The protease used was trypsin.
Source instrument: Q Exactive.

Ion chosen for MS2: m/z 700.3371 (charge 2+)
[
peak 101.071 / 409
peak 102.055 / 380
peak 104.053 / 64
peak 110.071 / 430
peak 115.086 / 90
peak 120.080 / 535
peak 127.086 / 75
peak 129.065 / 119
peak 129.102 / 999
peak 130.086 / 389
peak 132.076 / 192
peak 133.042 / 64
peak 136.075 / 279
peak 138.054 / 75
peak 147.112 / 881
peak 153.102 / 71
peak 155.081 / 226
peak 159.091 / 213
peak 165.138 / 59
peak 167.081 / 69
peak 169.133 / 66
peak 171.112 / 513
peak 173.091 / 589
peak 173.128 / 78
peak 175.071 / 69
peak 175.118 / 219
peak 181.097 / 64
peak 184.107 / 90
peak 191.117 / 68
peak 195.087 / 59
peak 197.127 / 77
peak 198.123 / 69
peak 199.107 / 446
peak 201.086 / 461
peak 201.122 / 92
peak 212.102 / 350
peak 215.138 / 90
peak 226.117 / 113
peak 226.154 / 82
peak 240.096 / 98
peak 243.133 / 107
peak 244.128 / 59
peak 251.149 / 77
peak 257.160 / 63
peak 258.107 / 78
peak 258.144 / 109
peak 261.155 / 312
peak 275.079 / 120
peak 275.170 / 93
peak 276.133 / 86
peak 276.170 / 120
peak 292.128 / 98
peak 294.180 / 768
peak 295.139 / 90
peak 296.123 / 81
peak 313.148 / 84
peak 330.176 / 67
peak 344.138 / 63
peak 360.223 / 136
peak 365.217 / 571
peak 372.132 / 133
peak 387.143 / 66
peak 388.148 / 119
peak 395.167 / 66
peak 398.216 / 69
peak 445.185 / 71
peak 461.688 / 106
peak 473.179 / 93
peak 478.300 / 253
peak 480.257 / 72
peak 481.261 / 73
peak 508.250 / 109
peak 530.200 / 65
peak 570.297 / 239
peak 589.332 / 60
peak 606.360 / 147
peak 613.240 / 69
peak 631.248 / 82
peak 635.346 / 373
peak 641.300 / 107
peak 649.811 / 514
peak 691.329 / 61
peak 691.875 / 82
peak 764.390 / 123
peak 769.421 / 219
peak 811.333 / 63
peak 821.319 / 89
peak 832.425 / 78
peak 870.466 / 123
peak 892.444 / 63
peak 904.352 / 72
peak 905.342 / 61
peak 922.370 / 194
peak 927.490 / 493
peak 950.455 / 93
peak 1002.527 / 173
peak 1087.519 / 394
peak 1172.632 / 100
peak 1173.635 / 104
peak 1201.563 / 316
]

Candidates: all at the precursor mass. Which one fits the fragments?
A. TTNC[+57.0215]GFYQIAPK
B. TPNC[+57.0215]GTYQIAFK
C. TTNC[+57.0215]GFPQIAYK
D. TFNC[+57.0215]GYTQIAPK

Final answer: B, TPNC[+57.0215]GTYQIAFK.

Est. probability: 99%
Peak annotations:
101.07 immonium Q
120.08 immonium F
129.10 y1-H2O
130.09 y1-NH3
133.04 immonium C(cam)
136.08 immonium Y
147.11 y1
171.11 a2
181.10 b2-H2O
184.11 internal PN-CO
199.11 b2
212.10 internal PN
275.08 internal NC[+57.0215]
276.17 y2-H2O
292.13 internal YQ
294.18 y2
295.14 b3-H2O
296.12 b3-NH3
313.15 b3
365.22 y3
372.13 internal PNC[+57.0215]
445.19 a4
473.18 b4
478.30 y4
530.20 b5
589.33 y5-NH3
606.36 y5
613.24 b6-H2O
631.25 b6
641.30 y11-NH3++
649.81 y11++
691.33 precursor-H2O++
769.42 y6
870.47 y7
904.35 b8-H2O
905.34 b8-NH3
922.37 b8
927.49 y8
1087.52 y9
1201.56 y10